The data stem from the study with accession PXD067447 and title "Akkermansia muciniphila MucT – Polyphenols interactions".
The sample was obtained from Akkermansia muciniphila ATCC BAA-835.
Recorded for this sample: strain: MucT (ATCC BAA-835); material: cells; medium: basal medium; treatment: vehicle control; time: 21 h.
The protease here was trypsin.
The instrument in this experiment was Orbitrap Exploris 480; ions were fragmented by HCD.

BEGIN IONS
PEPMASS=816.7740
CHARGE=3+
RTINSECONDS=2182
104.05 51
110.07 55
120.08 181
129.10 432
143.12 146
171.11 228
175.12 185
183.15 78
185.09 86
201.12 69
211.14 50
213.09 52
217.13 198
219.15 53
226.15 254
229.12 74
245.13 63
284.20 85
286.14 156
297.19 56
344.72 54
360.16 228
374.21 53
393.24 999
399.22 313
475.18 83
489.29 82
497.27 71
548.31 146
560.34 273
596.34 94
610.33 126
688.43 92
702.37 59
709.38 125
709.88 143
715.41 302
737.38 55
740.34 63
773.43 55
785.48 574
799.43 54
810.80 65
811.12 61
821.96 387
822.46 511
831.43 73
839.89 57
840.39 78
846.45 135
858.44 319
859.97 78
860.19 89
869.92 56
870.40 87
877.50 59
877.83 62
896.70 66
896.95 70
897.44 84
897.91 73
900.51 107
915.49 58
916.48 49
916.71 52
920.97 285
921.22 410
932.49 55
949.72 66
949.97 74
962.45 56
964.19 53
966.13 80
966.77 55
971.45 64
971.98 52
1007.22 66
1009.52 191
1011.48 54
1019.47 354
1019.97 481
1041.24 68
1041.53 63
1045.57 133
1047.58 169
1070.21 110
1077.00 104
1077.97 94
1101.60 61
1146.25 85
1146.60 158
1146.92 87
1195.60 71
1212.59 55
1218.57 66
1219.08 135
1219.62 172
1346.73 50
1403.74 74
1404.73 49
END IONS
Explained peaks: {"175.12": "y(1) +R", "715.41": "y(6)", "846.45": "y(7) +M", "1009.52": "y(8) +Y", "610.33": "y(10)^2 +PI", "1403.74": "y(12) +PS", "702.37": "y(12)^2", "916.48": "y(16)^2", "1101.60": "y(19)^2 +LKE", "932.49": "b(8)", "1045.57": "b(9) +L", "219.15": "a(2)", "104.05": "M immonium", "120.08": "F immonium"}
Shortlist:
#1 FVLKEPMSLPSPIYMPIDSKR (confidence 0.90)
PTMs: none
Molecular formula: C113H182N26O30S2
Theoretical neutral mass: 2447.2957 Da
From protein: Uncharacterized protein (Amuc_0174, B2ULX4)
Location: 73-93
Observed mass: 2447.300 Da
Order not fixed by the main ion series: F1-V2, L3-E5, P6-S8, P10-S11, P12-I13, P16-K20